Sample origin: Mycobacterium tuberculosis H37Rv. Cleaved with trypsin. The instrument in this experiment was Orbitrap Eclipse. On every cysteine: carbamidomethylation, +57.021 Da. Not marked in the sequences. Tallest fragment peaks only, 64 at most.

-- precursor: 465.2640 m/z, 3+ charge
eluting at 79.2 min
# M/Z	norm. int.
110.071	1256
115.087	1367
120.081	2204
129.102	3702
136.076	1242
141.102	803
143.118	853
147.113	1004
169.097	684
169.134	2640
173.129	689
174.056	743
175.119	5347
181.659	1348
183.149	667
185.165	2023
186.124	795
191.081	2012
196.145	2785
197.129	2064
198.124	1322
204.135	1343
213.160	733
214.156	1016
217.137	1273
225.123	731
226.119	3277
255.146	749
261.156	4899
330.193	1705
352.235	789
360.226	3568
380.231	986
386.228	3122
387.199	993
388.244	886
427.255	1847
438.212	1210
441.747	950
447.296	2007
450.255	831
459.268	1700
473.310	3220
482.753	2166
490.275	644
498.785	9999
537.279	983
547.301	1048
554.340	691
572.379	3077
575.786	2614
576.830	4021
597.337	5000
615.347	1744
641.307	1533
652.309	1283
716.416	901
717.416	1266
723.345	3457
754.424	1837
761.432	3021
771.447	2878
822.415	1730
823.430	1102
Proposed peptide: ATHQVDAVVLVGGK, probability 0.99
Chemical formula: C61H104N18O19
Intensity explained: 27%
Backbone bonds with an ion: 10 of 13
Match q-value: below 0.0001
Protein match: Mannose-1-phosphate guanylyltransferase (manB, L7N6A5)
Residues: 2-15
Protein's organism: Mycobacterium tuberculosis
Order taken from the database: A1-Q4
Peak annotations: 147.113 (y1); 204.135 (y2); 261.156 (y3); 360.226 (y4); 473.310 (y5); 572.379 (y6); 438.212 (b4); 537.279 (b5); 652.309 (b6); 723.345 (b7); 822.415 (b8); 129.102 (y1-H2O); 186.124 (y2-H2O); 459.268 (precursor-H2O^3+); 110.071 (imm(H))